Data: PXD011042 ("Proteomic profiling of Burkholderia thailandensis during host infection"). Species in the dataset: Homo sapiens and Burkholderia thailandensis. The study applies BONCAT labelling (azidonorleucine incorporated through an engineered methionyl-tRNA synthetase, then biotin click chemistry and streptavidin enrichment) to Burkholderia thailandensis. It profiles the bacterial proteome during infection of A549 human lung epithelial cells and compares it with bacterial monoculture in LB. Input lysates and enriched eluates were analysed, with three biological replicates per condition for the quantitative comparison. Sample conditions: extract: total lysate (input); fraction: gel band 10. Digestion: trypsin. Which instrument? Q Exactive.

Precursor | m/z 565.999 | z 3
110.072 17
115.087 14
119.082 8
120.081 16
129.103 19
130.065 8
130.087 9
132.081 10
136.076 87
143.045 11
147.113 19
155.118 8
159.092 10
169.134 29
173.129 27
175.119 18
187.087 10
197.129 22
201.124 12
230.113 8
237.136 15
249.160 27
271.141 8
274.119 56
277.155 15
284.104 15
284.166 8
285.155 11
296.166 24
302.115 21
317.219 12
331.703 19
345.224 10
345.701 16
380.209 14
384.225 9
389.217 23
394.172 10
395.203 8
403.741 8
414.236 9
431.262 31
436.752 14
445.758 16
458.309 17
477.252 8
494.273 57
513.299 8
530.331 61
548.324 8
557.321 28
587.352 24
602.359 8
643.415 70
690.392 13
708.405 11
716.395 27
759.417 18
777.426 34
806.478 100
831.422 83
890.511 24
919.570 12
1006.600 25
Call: KEHVPVSIYLVNGIK - 99%
Theoretical neutral mass: 1694.9719 Da; Matched intensity: 66%; Bonds covered: 11 of 14; Protein match: RNA-binding protein Hfq (hfq, Q2SWD9); Position in protein: 18-32; Order not shown by the fragments: K1-H3, G13-I14
Fragment ions: immonium H at 110.072 | y1-H2O at 129.103 | y1-NH3 at 130.087 | immonium Y at 136.076 | y1 at 147.113 | int(VP-CO) at 169.134 | int(SI-CO) at 173.129 | int(VP) at 197.129 | int(SI) at 201.124 | int(HV) at 237.136 | int(IY-CO) at 249.160 | int(VNG) at 271.141 | int(IY) at 277.155 | int(NGI) at 285.155 | b5²⁺ at 296.166 | y3 at 317.219 | b6²⁺ at 345.701 | b7-H2O²⁺ at 380.209 | int(LVNG) at 384.225 | b7²⁺ at 389.217 | b3 at 395.203 | y7²⁺ at 403.741 | y4-NH3 at 414.236 | y4 at 431.262 | b8-H2O²⁺ at 436.752 | b8²⁺ at 445.758 | b4 at 494.273 | y5-NH3 at 513.299 | y5 at 530.331 | y6 at 643.415 | b6 at 690.392 | b7-H2O at 759.417 | b7 at 777.426 | y7 at 806.478 | b8 at 890.511 | y8 at 919.570 | y9 at 1006.600